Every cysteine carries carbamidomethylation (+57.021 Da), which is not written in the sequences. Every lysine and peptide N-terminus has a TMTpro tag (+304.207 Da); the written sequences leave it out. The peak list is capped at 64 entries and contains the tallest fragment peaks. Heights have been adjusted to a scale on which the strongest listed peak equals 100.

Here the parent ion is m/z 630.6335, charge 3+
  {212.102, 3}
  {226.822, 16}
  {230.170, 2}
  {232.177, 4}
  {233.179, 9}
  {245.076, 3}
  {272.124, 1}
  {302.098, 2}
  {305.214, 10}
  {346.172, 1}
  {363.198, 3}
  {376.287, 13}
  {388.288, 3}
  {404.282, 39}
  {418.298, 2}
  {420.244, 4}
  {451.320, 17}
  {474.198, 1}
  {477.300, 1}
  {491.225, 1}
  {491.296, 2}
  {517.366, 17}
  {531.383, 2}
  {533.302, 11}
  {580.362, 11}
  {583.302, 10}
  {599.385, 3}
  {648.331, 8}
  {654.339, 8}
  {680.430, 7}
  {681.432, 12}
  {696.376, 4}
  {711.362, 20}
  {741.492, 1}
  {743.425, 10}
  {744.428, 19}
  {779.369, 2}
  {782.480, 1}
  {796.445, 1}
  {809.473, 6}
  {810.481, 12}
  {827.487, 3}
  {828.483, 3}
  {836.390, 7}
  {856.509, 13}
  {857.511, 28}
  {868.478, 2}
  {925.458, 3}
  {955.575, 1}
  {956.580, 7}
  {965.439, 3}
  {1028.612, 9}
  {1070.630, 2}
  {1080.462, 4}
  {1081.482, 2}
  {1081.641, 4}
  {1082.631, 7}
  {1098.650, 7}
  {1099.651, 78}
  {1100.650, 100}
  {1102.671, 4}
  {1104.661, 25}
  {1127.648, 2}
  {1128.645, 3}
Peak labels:
| m/z | ion |
|---|---|
| 363.198 | y(3) |
| 533.302 | y(5) |
| 648.331 | y(6) |
| 779.369 | y(7) |
| 836.390 | y(8) |
| 965.439 | y(9) |
| 1080.462 | y(10) |
| 420.244 | b(1) |
| 583.302 | b(2) |
| 654.339 | b(3) |
| 711.362 | b(4) |
| 925.458 | b(6) |
| 346.172 | y(3)-NH3 |
| 305.214 | whole tag |
Call: DYAGVDEGMN(deam)GLSTR
Confidence: fairly high
Mods: deamidation on N10 | Molecular formula: C72[13C]7H125N19[15N]2O30S | Intensity explained: 15% | Bond coverage: 11 of 14 | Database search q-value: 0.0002 | Observed mass: 1888.879 Da | Order not shown by the fragments: G11-L12, S13-R15

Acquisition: Protease for the digest: trypsin. Measurements were performed with Orbitrap Fusion Lumos as the instrument.